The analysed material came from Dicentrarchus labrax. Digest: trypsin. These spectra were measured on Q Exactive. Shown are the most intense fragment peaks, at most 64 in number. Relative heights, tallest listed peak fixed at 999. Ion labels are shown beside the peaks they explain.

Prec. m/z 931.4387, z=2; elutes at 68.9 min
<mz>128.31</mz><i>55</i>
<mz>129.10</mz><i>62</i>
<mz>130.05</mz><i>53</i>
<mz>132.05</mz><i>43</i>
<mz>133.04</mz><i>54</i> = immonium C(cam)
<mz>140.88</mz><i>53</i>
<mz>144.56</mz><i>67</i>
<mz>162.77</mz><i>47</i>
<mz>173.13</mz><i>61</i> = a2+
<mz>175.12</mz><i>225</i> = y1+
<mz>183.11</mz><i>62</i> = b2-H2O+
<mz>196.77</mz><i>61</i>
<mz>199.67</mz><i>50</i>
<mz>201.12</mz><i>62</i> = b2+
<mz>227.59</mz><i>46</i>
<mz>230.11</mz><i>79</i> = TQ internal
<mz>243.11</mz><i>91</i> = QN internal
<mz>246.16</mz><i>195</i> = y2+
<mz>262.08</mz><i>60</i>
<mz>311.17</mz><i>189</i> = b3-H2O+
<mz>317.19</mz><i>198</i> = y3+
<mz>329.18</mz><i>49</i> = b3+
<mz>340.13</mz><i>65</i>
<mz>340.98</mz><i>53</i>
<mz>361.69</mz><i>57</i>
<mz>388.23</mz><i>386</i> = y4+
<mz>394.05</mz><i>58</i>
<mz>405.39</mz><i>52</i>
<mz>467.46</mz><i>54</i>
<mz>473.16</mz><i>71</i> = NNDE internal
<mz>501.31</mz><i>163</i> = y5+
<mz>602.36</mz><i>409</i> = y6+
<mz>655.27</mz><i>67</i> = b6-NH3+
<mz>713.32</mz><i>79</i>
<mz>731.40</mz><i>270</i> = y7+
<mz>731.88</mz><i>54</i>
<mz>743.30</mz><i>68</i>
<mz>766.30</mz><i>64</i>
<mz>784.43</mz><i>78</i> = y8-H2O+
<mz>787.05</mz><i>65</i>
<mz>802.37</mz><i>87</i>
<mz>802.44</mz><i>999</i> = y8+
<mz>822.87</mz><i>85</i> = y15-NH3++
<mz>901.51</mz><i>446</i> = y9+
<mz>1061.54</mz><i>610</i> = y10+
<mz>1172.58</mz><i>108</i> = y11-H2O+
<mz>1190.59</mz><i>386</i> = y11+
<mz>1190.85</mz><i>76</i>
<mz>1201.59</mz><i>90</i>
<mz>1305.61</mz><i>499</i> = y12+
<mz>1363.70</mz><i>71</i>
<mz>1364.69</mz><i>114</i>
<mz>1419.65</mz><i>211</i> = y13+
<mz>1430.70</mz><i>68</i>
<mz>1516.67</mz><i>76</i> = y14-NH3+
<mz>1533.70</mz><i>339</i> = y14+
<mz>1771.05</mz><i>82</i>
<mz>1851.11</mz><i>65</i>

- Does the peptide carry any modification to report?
  Yes. Reportable: carbamidomethylation on C8.

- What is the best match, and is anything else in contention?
  - VTQNNDEC(cam)VAETLAAAR | 99%

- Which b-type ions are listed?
  b2 and b3.

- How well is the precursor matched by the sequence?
  The error is -0.4 ppm relative to the theoretical m/z of 931.4391.